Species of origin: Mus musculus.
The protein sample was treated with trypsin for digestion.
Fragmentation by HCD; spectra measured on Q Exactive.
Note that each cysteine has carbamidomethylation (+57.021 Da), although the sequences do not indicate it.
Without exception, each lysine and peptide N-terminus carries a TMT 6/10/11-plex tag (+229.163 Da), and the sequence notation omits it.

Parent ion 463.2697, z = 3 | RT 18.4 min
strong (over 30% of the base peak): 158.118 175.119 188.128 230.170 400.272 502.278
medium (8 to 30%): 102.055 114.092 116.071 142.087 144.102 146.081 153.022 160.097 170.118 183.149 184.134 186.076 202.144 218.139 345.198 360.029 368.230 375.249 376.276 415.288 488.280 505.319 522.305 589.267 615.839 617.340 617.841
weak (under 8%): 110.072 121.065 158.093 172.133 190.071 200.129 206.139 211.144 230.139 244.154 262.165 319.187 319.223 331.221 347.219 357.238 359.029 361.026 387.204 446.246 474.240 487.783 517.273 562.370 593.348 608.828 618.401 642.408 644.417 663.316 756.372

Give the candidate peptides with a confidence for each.
DEDGKPIR (95%)

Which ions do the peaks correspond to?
[(175.119, "y1 +R"), (400.272, "y5(2+)"), (522.305, "y7(2+) +ED"), (345.198, "b1 +D"), (474.240, "b2 +E"), (589.267, "b3 +D"), (502.278, "b5(2+) +GK"), (158.093, "y1-NH3"), (368.230, "y3-NH3"), (446.246, "a2"), (102.055, "immonium E"), (230.170, "cleaved tag")]

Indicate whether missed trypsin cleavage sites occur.
Missed sites: 0.